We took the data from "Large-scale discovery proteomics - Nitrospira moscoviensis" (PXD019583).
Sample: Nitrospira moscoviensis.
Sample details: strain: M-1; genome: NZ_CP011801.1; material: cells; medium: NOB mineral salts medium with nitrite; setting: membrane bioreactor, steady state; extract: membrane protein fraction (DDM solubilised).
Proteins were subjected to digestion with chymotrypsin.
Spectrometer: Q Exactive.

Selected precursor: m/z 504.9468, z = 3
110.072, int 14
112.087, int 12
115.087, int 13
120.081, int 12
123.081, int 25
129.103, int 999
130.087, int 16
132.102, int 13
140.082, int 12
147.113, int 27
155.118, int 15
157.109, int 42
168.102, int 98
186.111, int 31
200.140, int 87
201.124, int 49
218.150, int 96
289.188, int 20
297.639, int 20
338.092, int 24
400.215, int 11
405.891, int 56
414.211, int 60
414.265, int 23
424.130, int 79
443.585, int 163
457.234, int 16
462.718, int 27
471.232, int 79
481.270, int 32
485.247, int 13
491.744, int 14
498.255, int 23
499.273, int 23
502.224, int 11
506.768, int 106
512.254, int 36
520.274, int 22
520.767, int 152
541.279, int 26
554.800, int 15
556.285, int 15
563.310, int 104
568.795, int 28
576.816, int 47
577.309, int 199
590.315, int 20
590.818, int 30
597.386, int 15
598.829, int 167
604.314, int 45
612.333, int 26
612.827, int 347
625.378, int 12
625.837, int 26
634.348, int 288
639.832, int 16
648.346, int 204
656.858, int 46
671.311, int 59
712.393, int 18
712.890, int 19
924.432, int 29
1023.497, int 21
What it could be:
* RQEAADRNVIAAKA	0.99
Elemental formula: C62H109N23O21; Precursor error: +1.1 ppm; Bond coverage: 10 of 13; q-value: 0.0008; Source protein: OmpA-like domain-containing protein (NITMOv2_2507, A0A0K2GD97); Taxon: Nitrospira moscoviensis; Observed mass: 1511.819 Da; Peptide ends: one end was not made by the enzyme; Order not shown by the fragments: R1-E3, R7-N8
Matched peaks: 218.150 is y2 | 289.188 is y3 | 414.211 is b3 | 485.247 is b4 | 556.285 is b5 | 671.311 is b6 | 471.232 is b8^2+ | 520.767 is b9^2+ | 577.309 is b10^2+ | 612.827 is b11^2+ | 648.346 is b12^2+ | 712.393 is b13^2+ | 200.140 is y2-18 | 201.124 is y2-17 | 924.432 is b8-17 | 462.718 is b8-17^2+ | 1023.497 is b9-17 | 512.254 is b9-17^2+ | 568.795 is b10-17^2+ | 604.314 is b11-17^2+ | 639.832 is b12-17^2+ | 499.273 is prec-17^3+ | 112.087 is immonium R-17 | 712.890 is b13^2+ isotope